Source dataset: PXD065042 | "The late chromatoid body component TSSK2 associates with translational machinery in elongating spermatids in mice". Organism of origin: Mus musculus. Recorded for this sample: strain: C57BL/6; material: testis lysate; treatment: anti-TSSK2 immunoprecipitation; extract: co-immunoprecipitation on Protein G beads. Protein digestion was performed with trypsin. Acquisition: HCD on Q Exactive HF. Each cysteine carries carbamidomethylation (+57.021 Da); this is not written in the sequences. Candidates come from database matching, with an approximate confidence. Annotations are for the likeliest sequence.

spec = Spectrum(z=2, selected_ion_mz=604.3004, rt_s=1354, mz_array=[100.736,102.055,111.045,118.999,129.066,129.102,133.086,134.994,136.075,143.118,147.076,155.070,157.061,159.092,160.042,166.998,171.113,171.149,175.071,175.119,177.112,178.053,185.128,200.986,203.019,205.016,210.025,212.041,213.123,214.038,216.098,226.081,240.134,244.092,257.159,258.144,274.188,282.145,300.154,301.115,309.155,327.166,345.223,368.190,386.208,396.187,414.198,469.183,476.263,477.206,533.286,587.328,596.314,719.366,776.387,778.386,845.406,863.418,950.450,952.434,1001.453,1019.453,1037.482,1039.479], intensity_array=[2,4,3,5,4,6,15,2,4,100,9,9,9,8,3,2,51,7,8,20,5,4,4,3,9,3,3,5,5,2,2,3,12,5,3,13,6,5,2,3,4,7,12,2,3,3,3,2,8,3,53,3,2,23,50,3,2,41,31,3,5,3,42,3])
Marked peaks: 175.119 [y1 +R], 274.188 [y2 +V], 345.223 [y3 +A], 476.263 [y4 +M], 533.286 [y5 +G], 719.366 [y6 +W], 776.387 [y7 +G], 863.418 [y8 +S], 950.450 [y9 +S], 1037.482 [y10 +S], 171.113 [b2 +GL], 258.144 [b3 +S], 257.159 [y2-NH3], 845.406 [y8-H2O], 240.134 [b3-H2O], 327.166 [b4-H2O], 414.198 [b5-H2O], 143.118 [a2], 147.076 [internal SS-CO], 157.061 [internal SS-H2O], 175.071 [internal SS], 159.092 [Imm-W]
First choice: GLSSSGWGMAVR
How sure: 99%
Chemical formula: C51H82N16O16S
Error: +3.9 ppm
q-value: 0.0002
Source protein: Testis-specific serine kinase substrate (Tsks, O54887)
Position in protein: 290-301
Observed mass: 1206.586 Da
Stretches of unproven order: G1-L2